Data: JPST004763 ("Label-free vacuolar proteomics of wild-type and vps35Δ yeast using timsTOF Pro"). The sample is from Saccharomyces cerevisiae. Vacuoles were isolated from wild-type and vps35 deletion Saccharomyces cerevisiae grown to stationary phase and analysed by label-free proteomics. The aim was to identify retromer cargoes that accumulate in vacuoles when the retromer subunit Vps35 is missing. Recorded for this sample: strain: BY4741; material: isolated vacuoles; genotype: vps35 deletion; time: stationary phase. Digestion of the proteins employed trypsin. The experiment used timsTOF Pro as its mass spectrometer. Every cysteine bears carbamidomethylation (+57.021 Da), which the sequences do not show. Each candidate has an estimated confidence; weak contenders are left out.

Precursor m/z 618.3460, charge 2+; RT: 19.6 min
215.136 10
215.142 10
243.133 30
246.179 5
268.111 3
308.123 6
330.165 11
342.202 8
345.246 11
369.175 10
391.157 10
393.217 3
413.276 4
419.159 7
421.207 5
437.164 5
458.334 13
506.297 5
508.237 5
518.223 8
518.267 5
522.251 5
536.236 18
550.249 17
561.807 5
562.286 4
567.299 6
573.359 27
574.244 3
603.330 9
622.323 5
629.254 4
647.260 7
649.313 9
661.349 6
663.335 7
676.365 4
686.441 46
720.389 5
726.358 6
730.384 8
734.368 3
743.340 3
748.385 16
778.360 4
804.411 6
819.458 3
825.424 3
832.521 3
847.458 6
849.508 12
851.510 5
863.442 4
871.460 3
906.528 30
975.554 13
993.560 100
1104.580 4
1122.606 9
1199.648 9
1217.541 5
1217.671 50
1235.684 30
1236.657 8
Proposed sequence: LESGYLDLVVK
Chance of being right: 99%
PTMs: none
Intensity explained: 60%
Cleavages seen: 9 of 10
Source protein: Plasma membrane-associated coenzyme Q6 reductase PGA3 (PGA3, Q12746)
Taxon: Saccharomyces cerevisiae
Neutral mass: 1234.677 Da
Fragment matches: 993.56 is y9; 686.44 is y6; 906.53 is y8; 243.13 is b2; 1235.68 is precursor; 573.36 is y5; 550.25 is b5; 458.33 is y4; 975.55 is y9-H2O; 849.51 is y7; 330.17 is b3; 345.25 is y3; 215.14 is a2; 369.18 is b4-H2O; 1122.61 is y10; 342.20 is internal LDL; 663.34 is b6; 308.12 is internal SGY; 246.18 is y2; 561.81 is y10++; 437.16 is internal ESGY; 522.25 is a5; 421.21 is internal SGYL; 778.36 is b7; 1104.58 is y10-H2O